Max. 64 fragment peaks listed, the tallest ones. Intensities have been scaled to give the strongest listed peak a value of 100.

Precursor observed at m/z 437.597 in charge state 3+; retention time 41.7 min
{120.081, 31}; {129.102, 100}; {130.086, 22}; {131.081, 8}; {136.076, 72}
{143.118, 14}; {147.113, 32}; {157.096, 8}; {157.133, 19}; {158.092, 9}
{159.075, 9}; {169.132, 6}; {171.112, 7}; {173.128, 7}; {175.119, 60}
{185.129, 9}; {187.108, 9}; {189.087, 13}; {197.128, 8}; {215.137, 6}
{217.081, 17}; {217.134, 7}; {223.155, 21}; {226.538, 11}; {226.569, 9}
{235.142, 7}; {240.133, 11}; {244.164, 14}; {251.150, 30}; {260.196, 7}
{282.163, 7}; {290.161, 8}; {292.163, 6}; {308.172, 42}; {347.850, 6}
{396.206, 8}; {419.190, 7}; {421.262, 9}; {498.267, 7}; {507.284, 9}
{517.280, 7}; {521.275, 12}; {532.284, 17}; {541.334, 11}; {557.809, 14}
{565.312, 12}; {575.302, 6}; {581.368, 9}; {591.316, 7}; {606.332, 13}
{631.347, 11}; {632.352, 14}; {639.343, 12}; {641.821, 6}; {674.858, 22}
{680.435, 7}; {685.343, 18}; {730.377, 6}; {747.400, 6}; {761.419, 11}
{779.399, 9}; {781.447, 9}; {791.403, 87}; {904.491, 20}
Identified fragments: {"175.119": "y(1) +R", "532.284": "y(5)", "631.347": "y(6) +V", "581.368": "b(5)", "680.435": "b(6) +V", "158.092": "y(1)-NH3", "240.133": "b(2)-H2O"}
Likeliest peptide: KEIPIVVGVSNR - 0.90
Elemental formula: C58H103N17O17
Explained intensity: 12%
Cleavages seen: 4 of 11
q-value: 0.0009
Source protein: Phosphate propanoyltransferase (Ferpe_1605, H9UDS1)
Organism: Fervidobacterium pennivorans
Order taken from the database: K1-I5, G8-N11

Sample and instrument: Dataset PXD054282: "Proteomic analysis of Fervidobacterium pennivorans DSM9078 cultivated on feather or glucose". Sample organism: Fervidobacterium pennivorans DSM 9078. The study asks which enzymes the thermophilic anaerobe Fervidobacterium pennivorans DSM 9078 uses to degrade chicken feather keratin. Cells were grown with feather or glucose as the sole carbon source, and both the cellular proteome and the exoproteome were analysed by label-free shotgun proteomics. Recorded for this sample: strain: DSM 9078; genome: CP003260. Digested with trypsin. The spectra were recorded on Orbitrap Exploris 480.